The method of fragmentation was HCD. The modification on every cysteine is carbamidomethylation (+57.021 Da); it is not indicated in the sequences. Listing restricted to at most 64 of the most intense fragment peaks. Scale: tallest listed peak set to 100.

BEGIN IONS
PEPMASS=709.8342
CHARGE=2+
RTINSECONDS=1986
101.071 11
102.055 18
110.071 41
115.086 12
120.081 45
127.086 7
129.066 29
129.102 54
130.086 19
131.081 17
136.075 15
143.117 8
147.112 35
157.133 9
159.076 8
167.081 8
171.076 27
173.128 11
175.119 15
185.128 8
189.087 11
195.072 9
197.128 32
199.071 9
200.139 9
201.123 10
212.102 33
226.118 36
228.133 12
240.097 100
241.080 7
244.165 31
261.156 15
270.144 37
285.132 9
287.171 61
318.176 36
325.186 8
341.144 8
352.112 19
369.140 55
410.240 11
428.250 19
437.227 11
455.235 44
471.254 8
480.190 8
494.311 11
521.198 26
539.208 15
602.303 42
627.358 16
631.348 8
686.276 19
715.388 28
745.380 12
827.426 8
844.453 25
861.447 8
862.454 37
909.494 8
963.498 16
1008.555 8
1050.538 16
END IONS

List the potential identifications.
[Gln->pyro-Glu]-QQESTFLFHGNK, near certain, 99%

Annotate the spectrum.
{"101.071": "imm. Q", "102.055": "imm. E", "110.071": "imm. H", "120.081": "imm. F", "129.102": "y1-H2O", "130.086": "y1-NH3", "147.112": "y1", "171.076": "int(ST-H2O)", "189.087": "int(ST)", "212.102": "a2", "240.097": "b2", "261.156": "y2", "285.132": "int(FH)", "318.176": "y3", "341.144": "a3", "352.112": "b3-NH3", "369.140": "b3", "437.227": "y4-H2O", "455.235": "y4", "539.208": "b5-H2O", "602.303": "y5", "686.276": "b6-H2O", "715.388": "y6", "862.454": "y7", "963.498": "y8", "1050.538": "y9"}

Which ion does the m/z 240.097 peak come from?
Peak at m/z 240.097, assigned b2: the first 2 residues (QQ), charge 1+.

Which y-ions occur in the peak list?
y1, y2, y3, y4, y5, y6, y7, y8 and y9.